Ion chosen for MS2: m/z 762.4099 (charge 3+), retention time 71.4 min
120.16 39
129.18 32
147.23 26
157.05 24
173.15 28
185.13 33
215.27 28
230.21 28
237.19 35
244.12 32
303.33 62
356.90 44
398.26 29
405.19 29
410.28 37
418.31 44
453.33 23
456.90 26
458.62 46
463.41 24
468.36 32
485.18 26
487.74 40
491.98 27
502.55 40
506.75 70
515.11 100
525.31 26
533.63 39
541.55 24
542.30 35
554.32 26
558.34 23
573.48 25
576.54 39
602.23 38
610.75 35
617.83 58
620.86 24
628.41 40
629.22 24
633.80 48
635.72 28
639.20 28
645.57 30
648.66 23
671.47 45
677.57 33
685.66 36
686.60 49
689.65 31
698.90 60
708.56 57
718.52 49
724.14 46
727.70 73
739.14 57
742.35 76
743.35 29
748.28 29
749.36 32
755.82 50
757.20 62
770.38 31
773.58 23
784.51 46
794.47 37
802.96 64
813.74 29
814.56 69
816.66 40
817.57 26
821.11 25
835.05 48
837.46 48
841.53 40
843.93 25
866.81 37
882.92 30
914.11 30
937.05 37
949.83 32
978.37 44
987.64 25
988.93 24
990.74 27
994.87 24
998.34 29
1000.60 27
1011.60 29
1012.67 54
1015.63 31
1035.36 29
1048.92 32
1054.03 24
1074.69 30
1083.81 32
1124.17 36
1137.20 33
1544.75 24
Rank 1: TNDKLVILGGAMGTTALNPDGVK, 99%
Molecular formula: C98H169N27O33S; Calculated mass: 2284.2097 Da; Explained intensity: 22%; Cleavages seen: 14 of 22; Protein: Large ribosomal subunit protein uL10 (rplJ, A9W8N6); Organism: Methylorubrum extorquens; Neutral mass: 2284.208 Da
Peak identities:
mz,ion
129.18,y1-H2O
147.23,y1
230.21,b4(2+)
303.33,y3
418.31,y4
515.11,y5
542.30,b11(2+)
554.32,b5-H2O
602.23,y12(2+)
635.72,b13(2+)
671.47,b6
686.60,b14(2+)
742.35,y7
743.35,y7 13C
784.51,b7
813.74,y8
914.11,y19(2+)
978.37,y20(2+)
1011.60,b10
1015.63,y10

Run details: The sample comes from Methylorubrum extorquens PA1. Conditions of this sample: strain: PA1; material: bacterial cells. Cleaved with trypsin. Data were collected with HCD fragmentation on Orbitrap Fusion. Fragment m/z values are accurate only to about 0.5.